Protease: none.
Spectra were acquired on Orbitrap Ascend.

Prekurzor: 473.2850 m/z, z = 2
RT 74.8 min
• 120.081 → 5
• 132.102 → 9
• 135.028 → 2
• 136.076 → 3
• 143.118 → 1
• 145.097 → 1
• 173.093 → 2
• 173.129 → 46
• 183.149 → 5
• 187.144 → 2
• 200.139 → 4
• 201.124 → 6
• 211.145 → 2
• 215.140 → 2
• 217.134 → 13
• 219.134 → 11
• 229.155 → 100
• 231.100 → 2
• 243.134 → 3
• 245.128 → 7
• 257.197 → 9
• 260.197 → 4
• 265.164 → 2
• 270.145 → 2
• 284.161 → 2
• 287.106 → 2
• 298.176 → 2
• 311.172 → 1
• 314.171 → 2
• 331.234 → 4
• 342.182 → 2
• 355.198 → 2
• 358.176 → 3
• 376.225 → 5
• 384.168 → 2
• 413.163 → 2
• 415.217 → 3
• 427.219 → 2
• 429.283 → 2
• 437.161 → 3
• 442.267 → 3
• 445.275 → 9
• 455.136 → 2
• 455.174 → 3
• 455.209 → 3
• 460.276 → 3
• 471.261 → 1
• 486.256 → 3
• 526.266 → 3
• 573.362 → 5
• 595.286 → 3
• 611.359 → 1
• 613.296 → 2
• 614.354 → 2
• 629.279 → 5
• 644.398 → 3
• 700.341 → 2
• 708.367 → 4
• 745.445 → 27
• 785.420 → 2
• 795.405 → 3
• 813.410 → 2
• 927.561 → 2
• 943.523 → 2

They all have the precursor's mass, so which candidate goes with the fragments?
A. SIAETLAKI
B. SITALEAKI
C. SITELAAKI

The peptide is SITALEAKI (B). Matched b and y ions by option: 5 for A, 8 for B and 6 for C.

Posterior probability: 99%
Peak labels: y1 = 132.102 | a2 = 173.129 | b2 = 201.124 | y2 = 260.197 | b3-18 = 284.161 | internal-ALE = 314.171 | y3 = 331.234 | b4-18 = 355.198 | internal-TALE = 415.217 | y4-18 = 442.267 | y4 = 460.276 | y5 = 573.362 | y6 = 644.398 | y7 = 745.445